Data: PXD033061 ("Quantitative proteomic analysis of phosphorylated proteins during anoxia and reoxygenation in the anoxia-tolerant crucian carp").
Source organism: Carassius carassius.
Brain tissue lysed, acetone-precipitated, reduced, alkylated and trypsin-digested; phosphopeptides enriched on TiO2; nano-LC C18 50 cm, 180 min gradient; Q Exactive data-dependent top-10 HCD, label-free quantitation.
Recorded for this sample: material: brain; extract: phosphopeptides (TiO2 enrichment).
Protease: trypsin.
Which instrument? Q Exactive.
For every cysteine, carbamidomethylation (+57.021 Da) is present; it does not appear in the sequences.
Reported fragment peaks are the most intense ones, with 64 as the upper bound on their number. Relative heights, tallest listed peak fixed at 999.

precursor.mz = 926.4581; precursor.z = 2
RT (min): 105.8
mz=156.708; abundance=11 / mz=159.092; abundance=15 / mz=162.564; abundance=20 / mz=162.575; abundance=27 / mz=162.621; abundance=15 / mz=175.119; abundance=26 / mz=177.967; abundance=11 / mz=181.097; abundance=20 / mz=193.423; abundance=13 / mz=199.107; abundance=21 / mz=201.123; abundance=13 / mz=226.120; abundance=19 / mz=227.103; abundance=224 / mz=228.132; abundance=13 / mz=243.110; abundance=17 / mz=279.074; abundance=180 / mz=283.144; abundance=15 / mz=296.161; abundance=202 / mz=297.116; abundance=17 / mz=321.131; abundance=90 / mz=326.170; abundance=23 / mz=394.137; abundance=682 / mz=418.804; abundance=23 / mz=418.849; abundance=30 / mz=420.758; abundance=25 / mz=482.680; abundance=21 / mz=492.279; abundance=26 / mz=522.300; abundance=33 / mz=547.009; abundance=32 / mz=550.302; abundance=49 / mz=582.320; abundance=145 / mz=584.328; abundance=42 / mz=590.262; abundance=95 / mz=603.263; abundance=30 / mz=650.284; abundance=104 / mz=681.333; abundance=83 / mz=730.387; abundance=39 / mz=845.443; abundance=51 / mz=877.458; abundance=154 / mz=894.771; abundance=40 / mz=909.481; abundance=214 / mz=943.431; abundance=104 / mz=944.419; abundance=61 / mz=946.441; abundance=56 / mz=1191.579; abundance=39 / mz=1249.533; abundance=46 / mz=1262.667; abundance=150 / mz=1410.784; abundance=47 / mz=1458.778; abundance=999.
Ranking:
1. GAKPEVPVMPQGAPVPT(ph)P: 90%
PTMs: phosphorylation on T17; Mass error: +0.8 ppm; Explained intensity: 76%; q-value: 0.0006; Source protein: DNA-(apurinic or apyrimidinic site) lyase (LOC113076747, A0A6P6NAK6); Position in protein: 228-245
Ions assigned:
199.107: y(2)-H3PO4
226.120: int. PQ
227.103: int. PE
279.074: y(2)-H2O
296.161: y(3)-H3PO4
326.170: int. PEV
394.137: y(3)
492.279: y(5)-H3PO4
550.302: int. PQGAPV
582.320: b(6)
590.262: y(5)
845.443: y(9)-H3PO4
877.458: precursor-H3PO4++
909.481: b(9)
943.431: y(9)
1262.667: b(13)
1458.778: b(15)